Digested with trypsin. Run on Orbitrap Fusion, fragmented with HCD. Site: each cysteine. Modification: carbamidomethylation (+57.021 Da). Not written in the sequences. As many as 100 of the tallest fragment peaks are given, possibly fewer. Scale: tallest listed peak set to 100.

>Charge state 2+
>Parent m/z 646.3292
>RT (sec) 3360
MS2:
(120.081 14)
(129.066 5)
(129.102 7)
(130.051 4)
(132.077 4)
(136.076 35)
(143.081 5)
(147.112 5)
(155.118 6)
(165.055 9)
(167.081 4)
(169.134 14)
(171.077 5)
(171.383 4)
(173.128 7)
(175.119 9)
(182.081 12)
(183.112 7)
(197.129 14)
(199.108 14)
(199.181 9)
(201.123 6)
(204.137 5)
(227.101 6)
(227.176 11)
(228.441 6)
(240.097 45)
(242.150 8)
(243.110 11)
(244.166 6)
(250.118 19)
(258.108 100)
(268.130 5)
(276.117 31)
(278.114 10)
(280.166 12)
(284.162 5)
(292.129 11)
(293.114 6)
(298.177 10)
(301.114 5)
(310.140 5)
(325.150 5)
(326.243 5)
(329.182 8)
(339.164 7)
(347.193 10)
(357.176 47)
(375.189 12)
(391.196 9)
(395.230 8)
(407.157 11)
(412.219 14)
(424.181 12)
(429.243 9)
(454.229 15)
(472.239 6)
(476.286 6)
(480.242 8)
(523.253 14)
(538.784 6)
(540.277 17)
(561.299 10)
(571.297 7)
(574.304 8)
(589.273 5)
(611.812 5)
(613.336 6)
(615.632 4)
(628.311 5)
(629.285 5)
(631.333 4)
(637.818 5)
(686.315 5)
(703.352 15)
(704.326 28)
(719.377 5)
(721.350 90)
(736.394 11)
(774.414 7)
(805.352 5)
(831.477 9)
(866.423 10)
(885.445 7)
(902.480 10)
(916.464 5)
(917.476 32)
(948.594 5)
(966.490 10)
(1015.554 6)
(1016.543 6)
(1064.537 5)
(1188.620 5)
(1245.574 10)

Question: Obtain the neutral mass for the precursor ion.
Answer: 1290.644 Da; that is (m/z − 1.00728) times 2.

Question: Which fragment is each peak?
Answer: y1 = 182.081, y2 = 310.140, y3 = 424.181, y4 = 523.253, y6 = 721.350, y8 = 917.476, y9 = 1016.543, b3 = 276.117, b4 = 375.189, b5 = 472.239, y2-H2O = 292.129, y2-NH3 = 293.114, y3-NH3 = 407.157, y6-H2O = 703.352, y6-NH3 = 704.326, b3-H2O = 258.108, b4-H2O = 357.176, b5-H2O = 454.229, a4 = 347.193, p-NH3++ = 637.818, int VP-CO = 169.134, int TV-CO = 173.128, int TV-H2O = 183.112, int VP = 197.129, int PT = 199.108, int TV = 201.123, int NQ = 243.110, int TVP-H2O = 280.166, int TVP = 298.177, int PVPT = 395.230, int PTVN = 412.219, int PTVNQ = 540.277, imm(Y) = 136.076

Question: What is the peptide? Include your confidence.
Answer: SSTVPVPTVNQY
Confidence: 99%

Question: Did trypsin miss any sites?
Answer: No.

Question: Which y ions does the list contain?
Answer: y1, y2, y3, y4, y6, y8 and y9.

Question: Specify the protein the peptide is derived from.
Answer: Sterol O-acyltransferase 1 (Soat1, O70536), residues 281 to 292.